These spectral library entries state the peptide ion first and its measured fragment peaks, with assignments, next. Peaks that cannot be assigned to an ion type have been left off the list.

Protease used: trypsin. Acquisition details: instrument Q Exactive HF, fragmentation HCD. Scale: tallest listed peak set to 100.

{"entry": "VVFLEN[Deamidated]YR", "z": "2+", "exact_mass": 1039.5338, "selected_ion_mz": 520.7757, "moz": [120.0811, 136.0759, 158.0926, 171.1493, 175.1191, 199.1442, 233.1649, 261.1595, 321.1568, 338.1826, 346.2122, 453.2096, 565.2225, 582.2520, 695.3359, 825.3826, 842.4052, 941.4714], "RelativeIntensity": [50, 23, 7, 100, 27, 38, 29, 8, 5, 79, 2, 6, 2, 25, 19, 2, 70, 6], "ion": ["F immonium", "Y immonium", "y1-NH3", "a2", "y1", "b2", "internal-FL-CO", "internal-FL", "y2-NH3", "y2", "b3", "y3", "y4-NH3", "y4", "y5", "y6-NH3", "y6", "y7"]}
Chance of being right: 0.99